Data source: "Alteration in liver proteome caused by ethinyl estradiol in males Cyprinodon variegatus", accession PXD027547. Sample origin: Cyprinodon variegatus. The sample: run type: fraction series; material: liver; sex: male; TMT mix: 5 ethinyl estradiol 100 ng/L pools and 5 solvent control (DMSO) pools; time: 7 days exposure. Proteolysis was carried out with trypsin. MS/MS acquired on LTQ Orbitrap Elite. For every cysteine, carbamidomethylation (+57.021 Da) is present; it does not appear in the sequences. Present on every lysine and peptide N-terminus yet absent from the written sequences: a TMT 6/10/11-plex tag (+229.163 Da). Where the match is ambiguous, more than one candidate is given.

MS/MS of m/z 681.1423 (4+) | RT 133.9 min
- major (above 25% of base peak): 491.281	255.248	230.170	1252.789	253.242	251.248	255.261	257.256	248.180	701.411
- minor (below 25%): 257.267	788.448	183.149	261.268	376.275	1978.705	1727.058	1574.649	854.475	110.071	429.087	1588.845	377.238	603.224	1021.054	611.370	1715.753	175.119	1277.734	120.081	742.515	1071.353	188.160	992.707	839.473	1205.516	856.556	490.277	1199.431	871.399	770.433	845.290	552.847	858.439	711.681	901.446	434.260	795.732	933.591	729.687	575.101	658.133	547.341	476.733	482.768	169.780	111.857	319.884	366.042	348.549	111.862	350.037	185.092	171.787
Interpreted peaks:
y1+ 175.12
y4+ 742.52
y4+++ 248.18
y5+ 856.56
y9+ 1252.79
b1+ 377.24
b2+ 491.28
b4+ 701.41
b5+ 788.45
b5-H2O+ 770.43
immonium F 120.08
tag ion 230.17
Match: FNPLSPINENNPSVINPIKR
ID confidence: high, 90%
Formula: C117[13C]8H203N31[15N]2O34
Error: +0.8 ppm
Share of listed intensity explained: 30%
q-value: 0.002
Protein: NADH-ubiquinone oxidoreductase chain 5 (ND5, A0A0N9LNW0)
Species: Cyprinodon variegatus
Stretches of unproven order: P3-L4, P6-N11, P12-I15, P17-K19